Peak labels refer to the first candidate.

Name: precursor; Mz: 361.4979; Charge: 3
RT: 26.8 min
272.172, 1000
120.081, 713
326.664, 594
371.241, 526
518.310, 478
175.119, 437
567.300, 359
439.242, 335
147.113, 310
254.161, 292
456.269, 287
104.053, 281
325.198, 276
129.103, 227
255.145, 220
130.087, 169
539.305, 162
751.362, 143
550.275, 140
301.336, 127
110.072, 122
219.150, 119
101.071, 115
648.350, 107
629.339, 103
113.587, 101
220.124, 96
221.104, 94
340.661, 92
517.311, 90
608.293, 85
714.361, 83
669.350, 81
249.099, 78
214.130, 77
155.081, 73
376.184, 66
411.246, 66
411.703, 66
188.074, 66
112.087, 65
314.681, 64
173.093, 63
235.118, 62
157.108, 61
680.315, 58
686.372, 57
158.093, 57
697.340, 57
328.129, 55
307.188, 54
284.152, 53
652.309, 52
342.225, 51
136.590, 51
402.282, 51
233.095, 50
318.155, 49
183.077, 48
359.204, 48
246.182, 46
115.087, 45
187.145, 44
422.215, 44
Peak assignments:
| m/z | ion |
|---|---|
| 147.113 | y1 |
| 104.053 | Imm-M |
| 129.103 | y1-H2O |
| 130.087 | y1-NH3 |
| 751.362 | y6 |
| 648.350 | y5 |
| 517.311 | y4 |
| 376.184 | y6++ |
| 411.703 | y7++ |
| 112.087 | Imm-R-NH3 |
| 402.282 | y3 |
| 233.095 | a2 |
| 246.182 | y2 |
Putative peptide: MEACMDRVK
Match confidence: very likely, 90%
Molecular formula: C42H75N13O14S3; Precursor mass error: +0.0 ppm; Protein match: Guanine nucleotide-binding protein G(I)/G(S)/G(O) subunit gamma-4 (Gng4, P50153); Position in protein: 25-33; Taxon: Mus musculus; Order not fixed by the main ion series: M1-E2
Further peaks fit a co-eluting peptide: RPANQFVPR/3 at m/z 362.21, with y1 175.119, b2 254.161, y2 272.172, b3 325.198, y3 371.241, b4 439.242, y4 518.310, b5 567.300

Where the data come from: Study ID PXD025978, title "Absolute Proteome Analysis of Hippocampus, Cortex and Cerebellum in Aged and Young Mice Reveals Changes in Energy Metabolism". Sampled organism(s): Mus musculus. Sample conditions: strain: C57BL/10J; extract: SDS lysate, MED FASP LysC and trypsin digest. Enzymatic digestion was performed using trypsin. Recorded with HCD fragmentation (instrument: Q Exactive HF).